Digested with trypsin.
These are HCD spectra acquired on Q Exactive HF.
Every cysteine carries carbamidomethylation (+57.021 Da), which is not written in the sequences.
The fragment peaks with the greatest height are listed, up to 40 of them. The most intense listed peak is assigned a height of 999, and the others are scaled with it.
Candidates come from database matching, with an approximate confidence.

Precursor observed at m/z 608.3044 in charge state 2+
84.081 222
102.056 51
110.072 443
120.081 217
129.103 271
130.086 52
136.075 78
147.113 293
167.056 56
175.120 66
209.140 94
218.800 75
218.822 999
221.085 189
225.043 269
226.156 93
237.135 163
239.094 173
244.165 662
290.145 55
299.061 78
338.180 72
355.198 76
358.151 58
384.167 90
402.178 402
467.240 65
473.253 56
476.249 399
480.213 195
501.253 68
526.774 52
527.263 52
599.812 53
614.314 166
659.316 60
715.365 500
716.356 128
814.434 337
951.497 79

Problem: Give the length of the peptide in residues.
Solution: 11 residues long.

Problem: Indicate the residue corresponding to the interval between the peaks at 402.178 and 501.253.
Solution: A residue mass of 99.068, that of valine (V), matches the observed gap of 99.075.

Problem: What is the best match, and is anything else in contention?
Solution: YTHVTGPSEPK, near certain, 99%

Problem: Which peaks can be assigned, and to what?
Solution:
y(1)	147.113
y(2)	244.165
y(6)	614.314
y(7)	715.365
y(8)	814.434
y(9)	951.497
y(9) 2+	476.249
y(10) 2+	526.774
b(3)	402.178
b(4)	501.253
b(6)	659.316
y(1)-H2O	129.103
y(1)-NH3	130.086
y(2)-H2O	226.156
y(3)-H2O	355.198
y(9)-H2O 2+	467.240
b(3)-H2O	384.167
a(4)	473.253
internal-HV-CO	209.140
internal-HV	237.135
internal-THV	338.180
imm. K-NH3	84.081
imm. E	102.056
imm. H	110.072
imm. Y	136.075

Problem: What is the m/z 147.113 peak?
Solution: Identity of m/z 147.113: y(1) - the last residue (K), charge 1+.

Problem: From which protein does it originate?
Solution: FI04003p (CG1371-RA, B9EQR0), residues 589 to 599; number of other genes with the same peptide: 2.

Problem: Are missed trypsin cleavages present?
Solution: There are none.

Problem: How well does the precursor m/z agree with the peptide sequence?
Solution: The expected m/z is 608.3039, making the error +0.9 ppm.